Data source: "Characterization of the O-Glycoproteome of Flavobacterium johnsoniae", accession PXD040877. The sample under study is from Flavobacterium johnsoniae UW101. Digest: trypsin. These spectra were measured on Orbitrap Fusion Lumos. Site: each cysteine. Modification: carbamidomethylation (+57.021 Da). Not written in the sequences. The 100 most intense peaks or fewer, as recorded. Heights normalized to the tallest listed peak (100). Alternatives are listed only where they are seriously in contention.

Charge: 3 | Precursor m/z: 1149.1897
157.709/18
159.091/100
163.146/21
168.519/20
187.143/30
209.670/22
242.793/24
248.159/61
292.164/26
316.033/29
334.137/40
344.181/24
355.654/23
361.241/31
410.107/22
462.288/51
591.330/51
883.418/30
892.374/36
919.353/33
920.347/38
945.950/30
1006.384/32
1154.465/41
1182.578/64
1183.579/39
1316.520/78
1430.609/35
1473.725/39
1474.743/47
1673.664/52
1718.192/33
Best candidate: DAFGEDFHSFYLEDWIYKEDYALETLTK - 0.90
Elemental formula: C162H221N33O51
Calculated mass: 3444.5714 Da
Precursor error: -7.0 ppm
Share of listed intensity explained: 59%
Backbone bonds with an ion: 11 of 27
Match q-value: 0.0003
Organism: Flavobacterium johnsoniae
Order not fixed by the main ion series: D1-F3, G4-H8, F10-Y11, L12-D14, W15-I16, Y17-K18, E19-L23, T27-K28
Marked peaks: 159.091 W immonium; 1316.520 b11; 1182.578 y10; 248.159 y2; 1673.664 b14; 591.330 y5; 462.288 y4; 334.137 b3; 1473.725 y12; 1183.579 y10 isotope; 919.353 b8; 1006.384 b9; 361.241 y3; 292.164 YK internal; 344.181 LET internal